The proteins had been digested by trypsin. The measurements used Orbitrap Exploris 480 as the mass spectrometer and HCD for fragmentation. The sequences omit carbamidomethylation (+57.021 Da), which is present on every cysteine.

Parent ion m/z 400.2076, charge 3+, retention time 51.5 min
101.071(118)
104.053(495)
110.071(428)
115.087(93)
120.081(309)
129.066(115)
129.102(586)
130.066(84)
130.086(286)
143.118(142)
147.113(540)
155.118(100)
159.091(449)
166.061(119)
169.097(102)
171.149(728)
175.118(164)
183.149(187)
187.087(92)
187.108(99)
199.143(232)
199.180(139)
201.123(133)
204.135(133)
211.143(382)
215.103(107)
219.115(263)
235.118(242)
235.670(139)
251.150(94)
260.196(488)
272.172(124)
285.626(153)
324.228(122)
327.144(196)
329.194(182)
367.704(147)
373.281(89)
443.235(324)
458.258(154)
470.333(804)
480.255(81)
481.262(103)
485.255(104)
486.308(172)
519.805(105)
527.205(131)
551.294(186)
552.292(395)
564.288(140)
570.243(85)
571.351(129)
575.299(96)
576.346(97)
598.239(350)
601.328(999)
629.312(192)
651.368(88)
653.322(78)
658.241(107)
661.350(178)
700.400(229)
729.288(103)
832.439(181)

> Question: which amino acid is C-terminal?
It is lysine (K).

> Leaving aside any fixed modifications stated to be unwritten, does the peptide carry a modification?
Modifications to report: none.

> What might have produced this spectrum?
AGTHCAMPLLK
Match confidence: firm

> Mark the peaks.
470.333: y4, 129.102: y1-H2O, 147.113: y1, 104.053: Imm-M, 260.196: y2, 110.071: Imm-H, 598.239: b6, 130.086: y1-NH3, 832.439: y7, 564.288: y10²⁺, 235.670: y4²⁺, 527.205: b5, 324.228: PLL internal, 101.071: a2, 129.066: b2, 485.255: y8²⁺, 373.281: y3, 570.243: a6
Probably mixed in: KTEVIWNGPR (3+, m/z 400.56): 175.118: y1, 272.172: y2, 329.194: y3, 443.235: y4, 458.258: b4, 629.312: y5